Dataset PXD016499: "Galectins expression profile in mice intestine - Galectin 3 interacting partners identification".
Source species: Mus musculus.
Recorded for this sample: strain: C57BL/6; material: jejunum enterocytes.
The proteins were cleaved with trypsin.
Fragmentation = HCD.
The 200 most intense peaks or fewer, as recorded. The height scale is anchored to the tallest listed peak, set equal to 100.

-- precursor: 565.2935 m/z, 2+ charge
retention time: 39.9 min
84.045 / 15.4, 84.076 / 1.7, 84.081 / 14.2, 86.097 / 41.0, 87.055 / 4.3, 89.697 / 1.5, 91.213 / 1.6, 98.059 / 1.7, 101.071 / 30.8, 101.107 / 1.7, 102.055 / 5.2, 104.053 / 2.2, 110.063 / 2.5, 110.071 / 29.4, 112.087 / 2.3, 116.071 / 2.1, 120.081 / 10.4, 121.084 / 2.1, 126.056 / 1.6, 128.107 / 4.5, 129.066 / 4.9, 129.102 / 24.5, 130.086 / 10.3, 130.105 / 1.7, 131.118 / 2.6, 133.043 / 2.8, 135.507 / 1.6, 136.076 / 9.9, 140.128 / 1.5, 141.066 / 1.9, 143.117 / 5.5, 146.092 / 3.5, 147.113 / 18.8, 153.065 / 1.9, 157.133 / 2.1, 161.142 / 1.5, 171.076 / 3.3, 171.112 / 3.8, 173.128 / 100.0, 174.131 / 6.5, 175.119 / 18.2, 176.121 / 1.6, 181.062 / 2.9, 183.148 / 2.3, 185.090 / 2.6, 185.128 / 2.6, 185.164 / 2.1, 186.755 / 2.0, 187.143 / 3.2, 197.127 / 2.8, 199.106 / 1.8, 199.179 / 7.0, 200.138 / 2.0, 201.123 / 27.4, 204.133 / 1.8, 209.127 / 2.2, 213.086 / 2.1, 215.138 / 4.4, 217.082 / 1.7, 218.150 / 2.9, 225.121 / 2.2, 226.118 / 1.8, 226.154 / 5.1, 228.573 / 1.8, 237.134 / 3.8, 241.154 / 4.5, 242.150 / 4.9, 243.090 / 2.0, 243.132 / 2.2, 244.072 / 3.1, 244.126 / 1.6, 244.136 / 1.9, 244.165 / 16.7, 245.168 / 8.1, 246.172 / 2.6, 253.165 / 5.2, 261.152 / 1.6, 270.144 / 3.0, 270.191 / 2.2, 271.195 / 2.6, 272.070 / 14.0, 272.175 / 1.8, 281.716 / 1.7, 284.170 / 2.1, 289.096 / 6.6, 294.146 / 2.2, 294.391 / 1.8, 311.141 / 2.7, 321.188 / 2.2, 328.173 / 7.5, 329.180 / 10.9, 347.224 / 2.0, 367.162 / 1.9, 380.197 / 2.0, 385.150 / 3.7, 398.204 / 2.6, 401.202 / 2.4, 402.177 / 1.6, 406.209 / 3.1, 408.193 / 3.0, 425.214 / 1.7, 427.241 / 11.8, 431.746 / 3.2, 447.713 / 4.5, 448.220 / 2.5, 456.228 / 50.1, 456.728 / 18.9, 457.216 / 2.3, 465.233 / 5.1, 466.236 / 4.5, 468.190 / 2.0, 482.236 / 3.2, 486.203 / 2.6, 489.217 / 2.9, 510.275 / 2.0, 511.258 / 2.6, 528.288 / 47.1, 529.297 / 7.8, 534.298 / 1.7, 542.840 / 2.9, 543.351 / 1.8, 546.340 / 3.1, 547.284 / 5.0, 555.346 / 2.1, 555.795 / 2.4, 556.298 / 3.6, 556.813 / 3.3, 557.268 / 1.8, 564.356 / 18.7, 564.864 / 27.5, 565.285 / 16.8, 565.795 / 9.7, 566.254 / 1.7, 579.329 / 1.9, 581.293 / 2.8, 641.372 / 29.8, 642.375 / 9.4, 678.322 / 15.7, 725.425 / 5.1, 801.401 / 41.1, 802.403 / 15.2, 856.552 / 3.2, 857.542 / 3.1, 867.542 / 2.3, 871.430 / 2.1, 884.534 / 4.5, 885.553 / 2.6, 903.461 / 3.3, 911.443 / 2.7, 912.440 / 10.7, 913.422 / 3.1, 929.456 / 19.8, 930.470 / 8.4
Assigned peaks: 84.045 is Imm-Q-NH3, 86.097 is Imm-L/I, 101.071 is Imm-Q, 110.071 is Imm-H, 112.087 is Imm-R-NH3, 133.043 is Imm-C(cam), 173.128 is a2, 174.131 is a2 iso1, 175.119 is y1, 176.121 is y1 iso1, 187.143 is LT-CO internal, 197.127 is LT-H2O internal, 201.123 is b2, 215.138 is LT internal, 242.150 is IQ internal, 289.096 is QC(+57.02) internal, 311.141 is y2-NH3, 321.188 is y5++, 328.173 is y2, 329.180 is b3, 401.202 is y6++, 402.177 is IQC(+57.02) internal, 427.241 is y3, 456.228 is y7-H2O++, 456.728 is y7-H2O++ iso1, 465.233 is y7++, 489.217 is b4, 510.275 is y4-H2O, 511.258 is y4-NH3, 528.288 is y4, 641.372 is y5, 642.375 is y5 iso1, 801.401 is y6, 802.403 is y6 iso1, 911.443 is y7-H2O, 912.440 is y7-NH3, 929.456 is y7
Potential peptides:
- SIQC(+57.02)LTVH(+15.99)R - strong, 90%
PTMs: carbamidomethylation on C4 and oxidation on H8; Formula: C46H80N16O15S; Mass error: +1.3 ppm; Cleavages seen: 7 of 8; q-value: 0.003; From protein: WD repeat-containing protein 1 (Wdr1, O88342); Position in protein: 322-330; Taxon: Mus musculus; Order taken from the database: S1-I2